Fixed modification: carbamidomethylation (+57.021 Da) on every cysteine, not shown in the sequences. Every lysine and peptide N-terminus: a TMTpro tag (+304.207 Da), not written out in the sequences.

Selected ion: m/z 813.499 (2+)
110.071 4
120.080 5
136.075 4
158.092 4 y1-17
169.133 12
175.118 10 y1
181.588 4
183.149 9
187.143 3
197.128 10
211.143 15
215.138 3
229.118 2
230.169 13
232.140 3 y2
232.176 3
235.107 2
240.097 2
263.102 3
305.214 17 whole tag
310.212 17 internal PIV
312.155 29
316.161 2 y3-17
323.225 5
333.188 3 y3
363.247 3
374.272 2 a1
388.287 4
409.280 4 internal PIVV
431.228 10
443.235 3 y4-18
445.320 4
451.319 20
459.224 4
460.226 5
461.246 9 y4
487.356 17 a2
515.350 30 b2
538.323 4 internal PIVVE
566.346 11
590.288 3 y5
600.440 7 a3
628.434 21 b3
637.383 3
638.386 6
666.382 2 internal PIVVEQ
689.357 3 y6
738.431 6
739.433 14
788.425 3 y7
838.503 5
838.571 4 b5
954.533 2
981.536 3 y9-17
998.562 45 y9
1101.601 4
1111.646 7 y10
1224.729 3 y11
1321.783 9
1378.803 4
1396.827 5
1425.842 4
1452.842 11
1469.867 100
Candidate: PLIPIVVEQTGR (almost certain)
PTMs: only the fixed ones | Molecular formula: C68[13C]7H129N17[15N]2O20 | Calculated monoisotopic mass: 1624.9837 Da | Matched intensity: 39% | Backbone bonds with an ion: 10 of 11 | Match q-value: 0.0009 | Protein: ATP-dependent Clp protease proteolytic subunit, mitochondrial (Clpp, O88696) | Order not fixed by the main ion series: P4-I5

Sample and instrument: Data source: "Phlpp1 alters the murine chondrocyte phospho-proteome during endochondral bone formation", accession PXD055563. The sample is from Mus musculus. The sample: material: chondrocytes; extract: total protein (unenriched); fraction: 05. The proteins underwent trypsin digestion. MS/MS acquired on Orbitrap Fusion Lumos.